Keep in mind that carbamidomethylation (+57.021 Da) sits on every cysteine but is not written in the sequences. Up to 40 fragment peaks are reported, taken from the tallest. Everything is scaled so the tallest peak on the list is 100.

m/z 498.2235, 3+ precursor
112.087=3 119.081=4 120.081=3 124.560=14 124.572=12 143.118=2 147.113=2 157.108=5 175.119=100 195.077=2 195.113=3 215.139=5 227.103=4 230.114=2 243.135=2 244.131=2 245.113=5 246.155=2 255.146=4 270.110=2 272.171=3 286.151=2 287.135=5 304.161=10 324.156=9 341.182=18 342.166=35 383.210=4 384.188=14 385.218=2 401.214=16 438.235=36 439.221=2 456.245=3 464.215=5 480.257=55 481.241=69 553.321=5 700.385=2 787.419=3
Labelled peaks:
ion	m/z
y1 +R	175.119
y2 +A	246.155
y3 +H	383.210
y5 +GL	553.321
y6 +F	700.385
y7 +S	787.419
b2 +TQ	230.114
y1-H2O	157.108
imm(R-NH3)	112.087
imm(F)	120.081
Candidates:
1) TQDNSCSFGLHAR	firm
Modifications: only the fixed ones
Explained intensity: 27%
Backbone bonds with an ion: 7 of 12
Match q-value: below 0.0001
Organism: Homo sapiens
Measured neutral mass: 1491.649 Da

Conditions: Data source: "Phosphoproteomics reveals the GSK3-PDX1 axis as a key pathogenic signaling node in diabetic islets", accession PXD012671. Species in the dataset: Homo sapiens and Mus musculus. Experimental condition: material: pancreatic islets. The digesting enzyme was trypsin. Setup: Q Exactive, HCD.